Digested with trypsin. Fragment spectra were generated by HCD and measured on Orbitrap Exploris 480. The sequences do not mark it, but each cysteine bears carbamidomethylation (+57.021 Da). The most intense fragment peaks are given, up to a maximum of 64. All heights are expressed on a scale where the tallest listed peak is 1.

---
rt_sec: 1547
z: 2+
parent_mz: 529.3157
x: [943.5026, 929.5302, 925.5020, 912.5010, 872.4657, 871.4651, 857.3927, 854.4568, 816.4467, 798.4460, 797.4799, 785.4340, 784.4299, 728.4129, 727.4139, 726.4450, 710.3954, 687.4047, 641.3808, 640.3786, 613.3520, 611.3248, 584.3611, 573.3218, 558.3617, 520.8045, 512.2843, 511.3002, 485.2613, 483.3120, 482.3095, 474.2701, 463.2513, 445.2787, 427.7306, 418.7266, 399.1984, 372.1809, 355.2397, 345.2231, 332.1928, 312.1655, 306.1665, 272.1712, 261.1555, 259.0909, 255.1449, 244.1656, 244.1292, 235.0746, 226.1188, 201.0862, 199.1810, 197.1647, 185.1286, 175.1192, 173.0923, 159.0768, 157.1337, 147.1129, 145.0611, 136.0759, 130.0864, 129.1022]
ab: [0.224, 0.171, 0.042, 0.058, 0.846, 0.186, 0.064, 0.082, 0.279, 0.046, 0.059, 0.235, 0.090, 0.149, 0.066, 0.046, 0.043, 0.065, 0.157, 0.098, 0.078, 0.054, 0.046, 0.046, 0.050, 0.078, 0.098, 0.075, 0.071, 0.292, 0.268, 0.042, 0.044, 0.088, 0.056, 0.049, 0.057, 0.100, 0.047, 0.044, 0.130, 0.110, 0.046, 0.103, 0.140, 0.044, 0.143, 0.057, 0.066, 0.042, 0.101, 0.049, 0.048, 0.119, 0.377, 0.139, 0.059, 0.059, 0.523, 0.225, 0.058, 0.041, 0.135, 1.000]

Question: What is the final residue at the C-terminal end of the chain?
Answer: Lysine, i.e. K.

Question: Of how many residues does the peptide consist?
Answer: Length: 9 residues.

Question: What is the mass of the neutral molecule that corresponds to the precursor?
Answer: (m/z − 1.00728) × 2 = 1056.617 Da.

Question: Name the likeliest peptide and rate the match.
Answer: KEIEILANK
How sure: fairly high, 95%
Next best: KIEEILANK, very low, 5%
The peaks leave doubt about the order of one residue pair.

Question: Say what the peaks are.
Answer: 129.1022 is y1-18 | 147.1129 is y1 | 929.5302 is y8 | 261.1555 is y2 | 130.0864 is y1-17 | 332.1928 is y3 | 445.2787 is y4 | 613.3520 is b5 | 520.8045 is parent-17^2 | 244.1292 is y2-17 | 687.4047 is y6 | 797.4799 is b7 | 912.5010 is y8-17 | 558.3617 is y5 | 726.4450 is b6

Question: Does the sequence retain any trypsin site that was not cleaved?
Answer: Count: 1. Location: after K1.

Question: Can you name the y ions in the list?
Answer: y1, y2, y3, y4, y5, y6 and y8.

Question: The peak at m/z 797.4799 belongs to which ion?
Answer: For m/z 797.4799, the assignment is b7: the first 7 residues (KEIEILA), charge 1+.